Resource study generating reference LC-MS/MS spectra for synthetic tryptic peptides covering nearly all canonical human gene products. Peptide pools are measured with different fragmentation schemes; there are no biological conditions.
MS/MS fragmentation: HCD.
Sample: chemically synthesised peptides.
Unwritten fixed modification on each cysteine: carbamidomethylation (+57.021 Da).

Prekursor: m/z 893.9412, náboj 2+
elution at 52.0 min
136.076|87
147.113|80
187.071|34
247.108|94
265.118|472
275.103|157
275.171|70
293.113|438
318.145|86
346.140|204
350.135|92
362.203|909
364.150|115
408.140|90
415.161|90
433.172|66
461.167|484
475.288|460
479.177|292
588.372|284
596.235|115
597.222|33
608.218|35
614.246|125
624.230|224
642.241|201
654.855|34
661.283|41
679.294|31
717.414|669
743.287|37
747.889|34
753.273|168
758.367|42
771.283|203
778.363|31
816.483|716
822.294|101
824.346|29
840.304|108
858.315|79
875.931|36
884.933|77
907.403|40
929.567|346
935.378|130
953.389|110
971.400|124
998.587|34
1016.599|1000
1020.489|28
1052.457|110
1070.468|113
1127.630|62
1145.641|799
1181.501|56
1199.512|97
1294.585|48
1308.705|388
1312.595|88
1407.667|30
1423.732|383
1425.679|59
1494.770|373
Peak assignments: y1 +K (147.113), y2 +Q (275.171), y3 +S (362.203), y4 +I (475.288), y5 +I (588.372), y6 +E (717.414), y7 +V (816.483), y8 +L (929.567), y9 +S (1016.599), y10 +E (1145.641), y11 +Y (1308.705), y11++ (654.855), y12 +D (1423.732), y13 +A (1494.770), y13++ (747.889), b2 +EY (293.113), b3 +A (364.150), b4 +D (479.177), b5 +Y (642.241), b6 +E (771.283), b7 +S (858.315), b8 +L (971.400), b9 +V (1070.468), b10 +E (1199.512), b11 +I (1312.595), b12 +I (1425.679), y9-H2O (998.587), y10-H2O (1127.630), b2-H2O (275.103), b3-H2O (346.140), b4-H2O (461.167), b5-H2O (624.230), b6-H2O (753.273), b7-H2O (840.304), b8-H2O (953.389), b9-H2O (1052.457), b10-H2O (1181.501), b11-H2O (1294.585), b12-H2O (1407.667), a2 (265.118), a5 (614.246), a6 (743.287), precursor-H2O++ (884.933), AD internal (187.071), YAD internal (350.135), DYE internal (408.140), immonium Y (136.076)
Match: EYADYESLVEIISQK 0.99
Modifications: none; Formula: C80H123N17O29; Calculated monoisotopic mass: 1785.8673 Da; Precursor mass error: +0.3 ppm; Intensity explained: 92%; Observed mass: 1785.868 Da